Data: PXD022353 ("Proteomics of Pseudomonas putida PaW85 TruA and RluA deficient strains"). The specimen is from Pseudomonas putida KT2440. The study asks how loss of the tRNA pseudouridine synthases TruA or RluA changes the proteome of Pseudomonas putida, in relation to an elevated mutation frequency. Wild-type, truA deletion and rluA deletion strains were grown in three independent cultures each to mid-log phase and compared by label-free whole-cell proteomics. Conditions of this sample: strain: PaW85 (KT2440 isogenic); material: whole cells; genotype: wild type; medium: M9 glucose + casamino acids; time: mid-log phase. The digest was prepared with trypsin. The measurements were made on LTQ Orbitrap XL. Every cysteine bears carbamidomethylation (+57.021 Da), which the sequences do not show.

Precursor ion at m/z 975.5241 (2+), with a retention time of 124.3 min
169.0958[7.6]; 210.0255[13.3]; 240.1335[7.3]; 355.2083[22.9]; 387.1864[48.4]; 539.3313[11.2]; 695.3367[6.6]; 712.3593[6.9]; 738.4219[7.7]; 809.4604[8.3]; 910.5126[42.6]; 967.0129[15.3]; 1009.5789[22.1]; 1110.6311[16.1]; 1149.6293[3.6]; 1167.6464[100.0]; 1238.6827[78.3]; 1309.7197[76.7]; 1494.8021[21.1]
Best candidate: LDLNGQAAGTVTAAQALHAK
Estimated confidence: almost certain
Calculated mass: 1949.0330 Da | Error: +0.3 ppm | Bond coverage: 11 of 19 | From protein: ProQ/FinO domain-containing protein (PP_2182, Q88KV7) | Position in protein: 115-134 | Organism: Pseudomonas putida | Observed mass: 1949.034 Da | Residues whose order the peaks leave open: L1-N4, G5-Q6, A14-Q15, A16-L17, H18-K20
Peak identities: 355.21 y3, 539.33 y5, 738.42 y7, 809.46 y8, 910.51 y9, 1009.58 y10, 1110.63 y11, 1167.65 y12, 1238.68 y13, 1309.72 y14, 1494.80 y16, 712.36 b7, 1149.63 y12-H2O, 695.34 b7-NH3, 967.01 precursor-NH3²⁺